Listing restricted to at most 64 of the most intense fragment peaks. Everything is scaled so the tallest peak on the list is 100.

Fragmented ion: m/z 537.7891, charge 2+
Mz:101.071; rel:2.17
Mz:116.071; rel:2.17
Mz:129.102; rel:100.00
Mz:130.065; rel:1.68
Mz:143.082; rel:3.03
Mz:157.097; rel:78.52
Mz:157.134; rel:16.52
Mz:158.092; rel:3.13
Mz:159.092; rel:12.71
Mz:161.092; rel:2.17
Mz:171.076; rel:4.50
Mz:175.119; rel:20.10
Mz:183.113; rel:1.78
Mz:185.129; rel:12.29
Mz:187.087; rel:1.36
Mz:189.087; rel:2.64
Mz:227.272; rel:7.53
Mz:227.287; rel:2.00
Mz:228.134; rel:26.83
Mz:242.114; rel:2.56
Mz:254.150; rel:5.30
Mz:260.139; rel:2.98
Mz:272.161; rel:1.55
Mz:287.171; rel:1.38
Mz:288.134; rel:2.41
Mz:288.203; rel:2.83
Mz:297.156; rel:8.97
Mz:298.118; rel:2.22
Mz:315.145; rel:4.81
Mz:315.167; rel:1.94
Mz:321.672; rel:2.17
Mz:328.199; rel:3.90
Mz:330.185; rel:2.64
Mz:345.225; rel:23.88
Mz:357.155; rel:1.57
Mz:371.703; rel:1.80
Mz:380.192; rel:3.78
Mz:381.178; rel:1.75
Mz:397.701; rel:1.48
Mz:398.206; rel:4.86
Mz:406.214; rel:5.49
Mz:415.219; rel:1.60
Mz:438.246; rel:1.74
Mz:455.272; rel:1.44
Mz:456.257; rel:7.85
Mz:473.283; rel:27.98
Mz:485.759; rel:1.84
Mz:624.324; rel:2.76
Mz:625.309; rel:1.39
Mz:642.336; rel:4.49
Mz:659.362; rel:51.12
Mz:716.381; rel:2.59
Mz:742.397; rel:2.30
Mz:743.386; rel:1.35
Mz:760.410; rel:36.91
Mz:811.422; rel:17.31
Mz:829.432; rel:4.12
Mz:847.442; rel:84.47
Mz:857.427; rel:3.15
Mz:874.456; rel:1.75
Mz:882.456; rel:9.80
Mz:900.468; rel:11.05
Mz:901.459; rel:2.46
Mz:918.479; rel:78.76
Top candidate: [Carbamyl]-LASTWQGIR (strong)
Mods: carbamylation on the N-terminus; Error: +1.7 ppm; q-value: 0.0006; Order not fixed by the main ion series: none
Fragment annotation:
Mz:101.071; rel:2.17; annotation:Imm-Q
Mz:116.071; rel:2.17; annotation:unknown
Mz:129.102; rel:100.00; annotation:a1
Mz:130.065; rel:1.68; annotation:unknown
Mz:143.082; rel:3.03; annotation:unknown
Mz:157.097; rel:78.52; annotation:b1
Mz:157.134; rel:16.52; annotation:unknown
Mz:158.092; rel:3.13; annotation:y1-NH3
Mz:159.092; rel:12.71; annotation:Imm-W
Mz:161.092; rel:2.17; annotation:int ST-CO
Mz:171.076; rel:4.50; annotation:int ST-H2O
Mz:175.119; rel:20.10; annotation:y1
Mz:183.113; rel:1.78; annotation:unknown
Mz:185.129; rel:12.29; annotation:unknown
Mz:187.087; rel:1.36; annotation:unknown
Mz:189.087; rel:2.64; annotation:int ST
Mz:227.272; rel:7.53; annotation:unknown
Mz:227.287; rel:2.00; annotation:unknown
Mz:228.134; rel:26.83; annotation:b2
Mz:242.114; rel:2.56; annotation:unknown
Mz:254.150; rel:5.30; annotation:unknown
Mz:260.139; rel:2.98; annotation:int TW-CO
Mz:272.161; rel:1.55; annotation:unknown
Mz:287.171; rel:1.38; annotation:a3
Mz:288.134; rel:2.41; annotation:int TW
Mz:288.203; rel:2.83; annotation:y2
Mz:297.156; rel:8.97; annotation:b3-H2O
Mz:298.118; rel:2.22; annotation:unknown
Mz:315.145; rel:4.81; annotation:int WQ
Mz:315.167; rel:1.94; annotation:b3
Mz:321.672; rel:2.17; annotation:y5-NH3^2+
Mz:328.199; rel:3.90; annotation:y3-NH3
Mz:330.185; rel:2.64; annotation:y5^2+
Mz:345.225; rel:23.88; annotation:y3
Mz:357.155; rel:1.57; annotation:unknown
Mz:371.703; rel:1.80; annotation:y6-H2O^2+
Mz:380.192; rel:3.78; annotation:unknown
Mz:381.178; rel:1.75; annotation:unknown
Mz:397.701; rel:1.48; annotation:unknown
Mz:398.206; rel:4.86; annotation:b4-H2O
Mz:406.214; rel:5.49; annotation:unknown
Mz:415.219; rel:1.60; annotation:y7-H2O^2+
Mz:438.246; rel:1.74; annotation:unknown
Mz:455.272; rel:1.44; annotation:y4-H2O
Mz:456.257; rel:7.85; annotation:y4-NH3
Mz:473.283; rel:27.98; annotation:y4
Mz:485.759; rel:1.84; annotation:unknown
Mz:624.324; rel:2.76; annotation:unknown
Mz:625.309; rel:1.39; annotation:unknown
Mz:642.336; rel:4.49; annotation:y5-NH3
Mz:659.362; rel:51.12; annotation:y5
Mz:716.381; rel:2.59; annotation:unknown
Mz:742.397; rel:2.30; annotation:y6-H2O
Mz:743.386; rel:1.35; annotation:y6-NH3
Mz:760.410; rel:36.91; annotation:y6
Mz:811.422; rel:17.31; annotation:unknown
Mz:829.432; rel:4.12; annotation:y7-H2O
Mz:847.442; rel:84.47; annotation:y7
Mz:857.427; rel:3.15; annotation:unknown
Mz:874.456; rel:1.75; annotation:unknown
Mz:882.456; rel:9.80; annotation:unknown
Mz:900.468; rel:11.05; annotation:unknown
Mz:901.459; rel:2.46; annotation:y8-NH3
Mz:918.479; rel:78.76; annotation:y8

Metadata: Proteins were digested with trypsin. MS/MS fragmentation: HCD.